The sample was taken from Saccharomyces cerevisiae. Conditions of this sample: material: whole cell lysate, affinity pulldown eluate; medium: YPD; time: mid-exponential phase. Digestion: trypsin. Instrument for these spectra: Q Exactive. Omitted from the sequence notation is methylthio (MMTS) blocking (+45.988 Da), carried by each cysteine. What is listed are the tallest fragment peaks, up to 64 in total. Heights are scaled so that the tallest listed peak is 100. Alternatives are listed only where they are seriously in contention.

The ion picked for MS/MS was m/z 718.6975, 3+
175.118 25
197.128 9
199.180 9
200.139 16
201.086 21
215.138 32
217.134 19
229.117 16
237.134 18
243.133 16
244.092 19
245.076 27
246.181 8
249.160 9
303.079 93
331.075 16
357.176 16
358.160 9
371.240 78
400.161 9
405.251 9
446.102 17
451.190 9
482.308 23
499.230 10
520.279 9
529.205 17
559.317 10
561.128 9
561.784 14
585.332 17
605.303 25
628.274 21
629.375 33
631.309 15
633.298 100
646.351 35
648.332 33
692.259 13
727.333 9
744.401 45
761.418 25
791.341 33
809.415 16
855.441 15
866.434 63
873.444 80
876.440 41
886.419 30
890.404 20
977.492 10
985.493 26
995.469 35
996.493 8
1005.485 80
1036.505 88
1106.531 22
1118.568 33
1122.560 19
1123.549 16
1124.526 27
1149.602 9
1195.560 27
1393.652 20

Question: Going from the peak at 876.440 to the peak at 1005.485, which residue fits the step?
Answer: The spacing of 129.045 matches glutamate (E), whose residue mass is 129.043.

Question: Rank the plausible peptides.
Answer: KYLDQIDELYEDFHVVK 0.99

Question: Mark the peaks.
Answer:
246.181: y2
357.176: internal LDQ
358.160: internal IDE
400.161: internal DFH
405.251: b3
482.308: y4
499.230: internal DFHV
520.279: b4
529.205: internal EDFH
629.375: y5
631.309: b5-NH3
648.332: b5
744.401: y6
761.418: b6
855.441: y7-H2O
873.444: y7
876.440: b7
977.492: a8
1005.485: b8
1036.505: y8
1118.568: b9
1393.652: y11